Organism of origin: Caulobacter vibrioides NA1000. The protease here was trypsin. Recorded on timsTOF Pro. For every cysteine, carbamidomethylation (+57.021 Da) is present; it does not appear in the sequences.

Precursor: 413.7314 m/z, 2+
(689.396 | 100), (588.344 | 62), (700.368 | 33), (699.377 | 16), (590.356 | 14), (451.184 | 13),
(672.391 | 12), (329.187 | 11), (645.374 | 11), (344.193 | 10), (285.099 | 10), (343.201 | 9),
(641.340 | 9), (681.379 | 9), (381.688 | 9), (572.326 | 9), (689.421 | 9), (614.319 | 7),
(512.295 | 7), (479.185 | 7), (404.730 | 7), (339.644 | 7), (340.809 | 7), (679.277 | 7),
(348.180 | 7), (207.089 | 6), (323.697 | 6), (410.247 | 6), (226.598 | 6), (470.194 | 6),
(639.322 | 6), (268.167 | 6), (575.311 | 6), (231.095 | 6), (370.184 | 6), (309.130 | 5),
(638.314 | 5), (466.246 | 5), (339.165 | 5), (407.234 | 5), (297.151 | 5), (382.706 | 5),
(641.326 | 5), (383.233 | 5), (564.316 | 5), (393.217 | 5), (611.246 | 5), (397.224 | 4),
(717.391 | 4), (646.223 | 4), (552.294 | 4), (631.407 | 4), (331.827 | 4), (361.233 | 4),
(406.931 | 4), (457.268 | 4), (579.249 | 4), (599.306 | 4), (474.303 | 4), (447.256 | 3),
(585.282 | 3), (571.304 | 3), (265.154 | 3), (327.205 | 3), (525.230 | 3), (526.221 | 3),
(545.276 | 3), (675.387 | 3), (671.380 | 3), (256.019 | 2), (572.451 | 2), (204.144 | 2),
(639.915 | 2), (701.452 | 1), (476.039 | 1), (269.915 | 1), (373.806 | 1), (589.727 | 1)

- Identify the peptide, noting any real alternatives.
  HTNLVSR [0.95]

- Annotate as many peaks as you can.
  y4 474.303, y5 588.344, y6 689.396, b4 466.246, y3-NH3 344.193, y6-H2O 671.380, precursor-H2O++ 404.730, int. NLV 327.205